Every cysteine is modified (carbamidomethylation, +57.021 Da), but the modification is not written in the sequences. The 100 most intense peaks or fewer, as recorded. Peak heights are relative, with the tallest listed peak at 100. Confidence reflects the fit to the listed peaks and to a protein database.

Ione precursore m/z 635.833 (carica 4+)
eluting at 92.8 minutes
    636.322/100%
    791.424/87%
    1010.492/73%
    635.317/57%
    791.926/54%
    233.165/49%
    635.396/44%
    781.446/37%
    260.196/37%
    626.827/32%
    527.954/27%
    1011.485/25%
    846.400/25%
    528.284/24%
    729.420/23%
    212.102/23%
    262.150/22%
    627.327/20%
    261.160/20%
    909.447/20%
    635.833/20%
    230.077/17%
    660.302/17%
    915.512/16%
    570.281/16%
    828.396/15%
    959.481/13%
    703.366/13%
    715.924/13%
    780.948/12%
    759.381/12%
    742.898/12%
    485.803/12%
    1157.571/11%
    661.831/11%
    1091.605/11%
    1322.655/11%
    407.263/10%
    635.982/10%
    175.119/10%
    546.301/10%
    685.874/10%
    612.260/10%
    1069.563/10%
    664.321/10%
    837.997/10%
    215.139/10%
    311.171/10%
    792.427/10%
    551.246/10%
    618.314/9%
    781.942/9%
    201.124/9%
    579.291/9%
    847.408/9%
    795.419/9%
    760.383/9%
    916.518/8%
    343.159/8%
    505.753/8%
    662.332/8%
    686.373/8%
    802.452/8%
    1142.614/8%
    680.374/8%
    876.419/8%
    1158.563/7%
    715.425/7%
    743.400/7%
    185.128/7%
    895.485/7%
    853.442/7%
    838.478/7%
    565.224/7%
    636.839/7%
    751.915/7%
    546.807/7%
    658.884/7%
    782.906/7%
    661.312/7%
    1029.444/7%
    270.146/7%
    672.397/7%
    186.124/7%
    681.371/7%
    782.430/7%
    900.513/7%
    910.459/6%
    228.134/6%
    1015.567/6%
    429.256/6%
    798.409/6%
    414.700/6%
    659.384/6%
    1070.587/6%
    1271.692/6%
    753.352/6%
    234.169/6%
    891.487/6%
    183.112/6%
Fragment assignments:
260.196: y_2 +IK
672.397: y_6
729.420: y_7 +G
429.256: y_8^2 +K
485.803: y_9^2 +L
1271.692: y_12 +EGD
685.874: y_13^2 +V
742.898: y_14^2 +N
791.424: y_15^2 +P
527.954: y_15^3
891.487: y_17^2 +SL
660.302: b_6
759.381: b_7 +V
846.400: b_8 +S
959.481: b_9 +L
782.430: y_15-18^2
782.906: y_15-17^2
828.396: b_8-18
414.700: b_8-18^2
626.827: b_12-17^2
635.833: precursor^4
311.171: PNV internal
343.159: NVE internal
612.260: PNVEGD internal
528.284: y_15^3 13C
627.327: b_12-17^2 13C
686.373: y_13^2 13C
743.400: y_14^2 13C
760.383: b_7 13C
791.926: y_15^2 13C
792.427: y_15^2 13C2
847.408: b_8 13C
Proposed peptides: {"VKADMDVSLPNVEGDLKGPSLDIK": "near certain, 99%"}
Elemental formula: C110H186N28O38S; Theoretical neutral mass: 2539.3204 Da; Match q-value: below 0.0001; Observed mass: 2539.303 Da; Residues whose order the peaks leave open: V1-D6, E13-D15, P19-D22, I23-K24

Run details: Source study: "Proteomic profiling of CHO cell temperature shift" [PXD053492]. The sample was prepared from Cricetulus griseus. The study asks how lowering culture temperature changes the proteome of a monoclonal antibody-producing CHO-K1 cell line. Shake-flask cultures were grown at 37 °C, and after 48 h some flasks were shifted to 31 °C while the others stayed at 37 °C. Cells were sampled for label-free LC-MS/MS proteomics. The sample: strain: CHO-K1 (monoclonal antibody producing); material: cells; medium: SFM-II; treatment: 37 °C (no shift). Protein cleavage by trypsin. The instrument was Orbitrap Eclipse, and the fragmentation method was HCD.